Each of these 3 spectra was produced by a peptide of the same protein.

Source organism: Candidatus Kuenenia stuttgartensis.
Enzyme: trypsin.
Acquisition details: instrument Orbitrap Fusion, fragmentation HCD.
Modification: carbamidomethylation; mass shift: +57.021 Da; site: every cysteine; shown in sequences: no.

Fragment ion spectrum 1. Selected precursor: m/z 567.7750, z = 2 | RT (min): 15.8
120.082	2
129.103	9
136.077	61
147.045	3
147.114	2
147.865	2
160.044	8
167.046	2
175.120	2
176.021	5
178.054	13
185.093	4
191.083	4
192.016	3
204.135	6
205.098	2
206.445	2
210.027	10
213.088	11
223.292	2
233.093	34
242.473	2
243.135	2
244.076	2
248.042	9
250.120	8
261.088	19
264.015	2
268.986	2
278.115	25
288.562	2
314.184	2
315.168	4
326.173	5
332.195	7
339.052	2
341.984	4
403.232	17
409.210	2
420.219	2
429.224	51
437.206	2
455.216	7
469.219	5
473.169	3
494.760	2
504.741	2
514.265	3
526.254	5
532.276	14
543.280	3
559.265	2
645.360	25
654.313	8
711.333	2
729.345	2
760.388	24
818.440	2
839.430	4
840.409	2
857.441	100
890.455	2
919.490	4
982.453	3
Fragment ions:
y1: 147.114
y2: 204.135
y3: 332.195
y4: 403.232
y5: 532.276
y6: 645.360
y7: 760.388
y8: 857.441
y8 2+: 429.224
b2: 278.115
y1-H2O: 129.103
y3-H2O: 314.184
y3-NH3: 315.168
y5-H2O: 514.265
y8-H2O: 839.430
y8-NH3: 840.409
y8-H2O 2+: 420.219
b2-NH3: 261.088
b4-NH3: 473.169
a2: 250.120
precursor-NH3 2+: 559.265
PD-CO internal: 185.093
PD internal: 213.088
LE internal: 243.135
PDL internal: 326.173
PDLE internal: 455.216
PDLEA internal: 526.254
PDLEAQ internal: 654.313
immonium Y: 136.077
Proposed sequence: YNPDLEAQGK (0.99)

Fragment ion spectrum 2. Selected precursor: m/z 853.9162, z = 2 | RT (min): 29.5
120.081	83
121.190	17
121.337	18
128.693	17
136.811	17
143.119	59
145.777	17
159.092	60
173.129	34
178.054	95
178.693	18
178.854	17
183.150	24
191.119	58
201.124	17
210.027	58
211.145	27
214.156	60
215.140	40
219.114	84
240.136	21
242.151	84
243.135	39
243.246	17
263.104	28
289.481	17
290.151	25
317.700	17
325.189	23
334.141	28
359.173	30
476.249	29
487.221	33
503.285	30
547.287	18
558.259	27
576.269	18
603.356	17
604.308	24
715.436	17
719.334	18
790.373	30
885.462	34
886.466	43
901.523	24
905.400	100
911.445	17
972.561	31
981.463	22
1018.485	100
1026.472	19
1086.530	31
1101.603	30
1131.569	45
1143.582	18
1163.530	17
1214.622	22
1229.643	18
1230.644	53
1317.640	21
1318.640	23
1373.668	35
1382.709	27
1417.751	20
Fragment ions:
y4: 476.249
y5: 604.308
y6: 719.334
y7: 790.373
y8: 905.400
y9: 1018.485
y10: 1131.569
y12: 1317.640
b2: 243.135
b5: 576.269
b4-H2O: 487.221
b5-H2O: 558.259
a2: 215.140
FDA internal: 334.141
immonium F: 120.081
y12 13C: 1318.640
Proposed sequence: ELFDALIDADQSNQK (0.99)
Probably mixed in: AFASVEEANALVNEIK (2+, m/z 852.94): b2 219.114, b3 290.151, y4 503.285, y6 715.436, y11 1229.643

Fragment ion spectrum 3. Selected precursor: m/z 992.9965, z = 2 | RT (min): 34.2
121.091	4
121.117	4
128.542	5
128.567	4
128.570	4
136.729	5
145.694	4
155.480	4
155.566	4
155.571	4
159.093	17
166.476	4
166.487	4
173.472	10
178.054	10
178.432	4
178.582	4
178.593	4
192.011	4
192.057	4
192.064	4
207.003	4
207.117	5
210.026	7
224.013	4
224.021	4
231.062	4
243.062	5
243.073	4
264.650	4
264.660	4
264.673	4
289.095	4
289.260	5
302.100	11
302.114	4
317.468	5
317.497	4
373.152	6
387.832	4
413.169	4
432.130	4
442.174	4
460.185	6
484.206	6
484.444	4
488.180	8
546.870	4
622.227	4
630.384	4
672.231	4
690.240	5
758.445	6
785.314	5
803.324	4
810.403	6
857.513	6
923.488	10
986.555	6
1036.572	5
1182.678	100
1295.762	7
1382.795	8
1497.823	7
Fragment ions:
y5: 630.384
y6: 758.445
y7: 857.513
y8: 986.555
y10: 1182.678
y11: 1295.762
y12: 1382.795
y13: 1497.823
b2: 231.062
b3: 302.100
b4: 488.180
b6: 690.240
b7: 803.324
b6-H2O: 672.231
b7-H2O: 785.314
a4: 460.185
WD internal: 302.114
DAW internal: 373.152
immonium W: 159.093
Proposed sequence: DDAWDSLPVEVQEQLIK (0.99)

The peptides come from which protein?
Pyruvate:ferredoxin (Flavodoxin) oxidoreductase (nifJ, Q1Q552, Kuenenia stuttgartiensis).

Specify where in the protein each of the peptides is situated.
DDAWDSLPVEVQEQLIK (526-542), ELFDALIDADQSNQK (927-941), YNPDLEAQGK (1122-1131).

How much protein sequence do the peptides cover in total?
42 of its 1192 residues (4%).